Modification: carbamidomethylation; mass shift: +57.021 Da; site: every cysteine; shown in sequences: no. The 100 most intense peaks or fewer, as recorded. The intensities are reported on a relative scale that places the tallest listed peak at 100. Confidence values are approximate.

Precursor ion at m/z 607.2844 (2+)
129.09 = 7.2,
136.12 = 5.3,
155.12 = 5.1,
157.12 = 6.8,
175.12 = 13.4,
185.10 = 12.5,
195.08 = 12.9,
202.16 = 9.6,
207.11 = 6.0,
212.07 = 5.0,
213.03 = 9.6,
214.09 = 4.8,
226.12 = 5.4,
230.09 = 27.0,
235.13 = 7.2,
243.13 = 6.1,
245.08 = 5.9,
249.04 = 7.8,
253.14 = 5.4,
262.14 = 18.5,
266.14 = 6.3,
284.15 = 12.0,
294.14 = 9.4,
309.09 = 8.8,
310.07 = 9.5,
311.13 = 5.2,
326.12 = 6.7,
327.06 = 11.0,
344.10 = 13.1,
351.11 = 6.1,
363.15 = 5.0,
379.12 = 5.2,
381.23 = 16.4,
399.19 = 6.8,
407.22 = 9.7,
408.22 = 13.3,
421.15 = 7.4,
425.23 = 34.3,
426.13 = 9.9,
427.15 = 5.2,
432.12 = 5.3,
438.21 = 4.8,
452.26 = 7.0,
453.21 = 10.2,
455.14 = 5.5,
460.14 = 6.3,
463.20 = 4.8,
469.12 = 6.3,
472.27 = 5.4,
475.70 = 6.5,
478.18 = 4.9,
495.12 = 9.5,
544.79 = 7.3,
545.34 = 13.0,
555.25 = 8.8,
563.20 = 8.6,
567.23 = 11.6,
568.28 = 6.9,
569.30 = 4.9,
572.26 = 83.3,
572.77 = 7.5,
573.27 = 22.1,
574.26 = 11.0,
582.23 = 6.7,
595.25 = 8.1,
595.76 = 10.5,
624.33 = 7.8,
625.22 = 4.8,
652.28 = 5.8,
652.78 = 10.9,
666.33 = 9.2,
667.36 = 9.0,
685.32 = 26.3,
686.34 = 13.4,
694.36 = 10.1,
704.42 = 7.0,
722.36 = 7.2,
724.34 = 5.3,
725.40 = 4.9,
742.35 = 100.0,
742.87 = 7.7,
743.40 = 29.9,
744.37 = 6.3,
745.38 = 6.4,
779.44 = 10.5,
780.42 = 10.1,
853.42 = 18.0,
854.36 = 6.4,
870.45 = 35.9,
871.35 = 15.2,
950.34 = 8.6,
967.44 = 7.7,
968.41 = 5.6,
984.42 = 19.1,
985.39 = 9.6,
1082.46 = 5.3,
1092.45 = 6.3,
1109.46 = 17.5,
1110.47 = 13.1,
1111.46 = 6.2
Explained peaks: 175.12 y1, 262.14 y2, 425.23 y3, 572.26 y4, 685.32 y5, 742.35 y6, 870.45 y7, 984.42 y8, 230.09 b2, 344.10 b3, 472.27 b4, 157.12 y1-H2O, 245.08 y2-NH3, 407.22 y3-H2O, 408.22 y3-NH3, 555.25 y4-NH3, 724.34 y6-H2O, 853.42 y7-NH3, 967.44 y8-NH3, 1082.46 y9-NH3, 212.07 b2-H2O, 213.03 b2-NH3, 326.12 b3-H2O, 327.06 b3-NH3, 455.14 b4-NH3, 624.33 b6-H2O, 202.16 a2, 136.12 imm(Y), 426.13 y3 M+1, 686.34 y5 M+1, 854.36 y7-NH3 M+1, 871.35 y7 M+1, 968.41 y8-NH3 M+1, 985.39 y8 M+1
Candidate peptides: {"NDNQGLFYSR": "99%"}
Modifications: none
Chemical formula: C52H76N16O18
Mass error: +1.6 ppm
Explained intensity: 51%
From protein: prolyl oligopeptidase (Tery_3157, Q10ZN9)
Protein positions: 183-192
Protein's organism: Trichodesmium erythraeum
Measured neutral mass: 1212.554 Da
Residues the ladder does not order: N1-D2

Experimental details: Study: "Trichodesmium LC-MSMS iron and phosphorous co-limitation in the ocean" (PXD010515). Sample from Trichodesmium erythraeum IMS101. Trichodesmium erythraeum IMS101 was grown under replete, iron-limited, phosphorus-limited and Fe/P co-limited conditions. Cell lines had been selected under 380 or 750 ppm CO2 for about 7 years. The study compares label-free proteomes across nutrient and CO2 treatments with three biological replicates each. Sample details: strain: IMS101. Enzyme: trypsin. Acquisition instrument: Orbitrap Fusion. The fragment scans are low resolution (about ±0.5 m/z).